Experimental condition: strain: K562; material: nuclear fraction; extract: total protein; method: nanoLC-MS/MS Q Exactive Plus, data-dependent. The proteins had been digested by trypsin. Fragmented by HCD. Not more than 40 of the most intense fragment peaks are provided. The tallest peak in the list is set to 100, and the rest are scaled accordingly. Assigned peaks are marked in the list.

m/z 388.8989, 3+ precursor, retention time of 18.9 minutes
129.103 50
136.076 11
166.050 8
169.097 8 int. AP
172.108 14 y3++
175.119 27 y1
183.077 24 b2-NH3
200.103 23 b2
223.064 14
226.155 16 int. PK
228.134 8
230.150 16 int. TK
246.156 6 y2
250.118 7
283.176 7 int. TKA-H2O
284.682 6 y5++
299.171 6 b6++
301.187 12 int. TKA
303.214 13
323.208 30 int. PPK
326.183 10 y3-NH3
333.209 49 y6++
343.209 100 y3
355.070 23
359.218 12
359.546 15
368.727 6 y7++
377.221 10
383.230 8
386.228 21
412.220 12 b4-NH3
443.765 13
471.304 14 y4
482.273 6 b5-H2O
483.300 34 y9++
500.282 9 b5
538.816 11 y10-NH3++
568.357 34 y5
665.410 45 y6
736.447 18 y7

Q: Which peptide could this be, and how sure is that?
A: {"AQTKAPPKPAR": "99%"}

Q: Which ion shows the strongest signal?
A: At m/z 343.209: y3, corresponding to the last 3 residues (PAR), charge 1+.

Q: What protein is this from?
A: Nucleolar and coiled-body phosphoprotein 1 (NOLC1, Q14978), residues 194 to 204.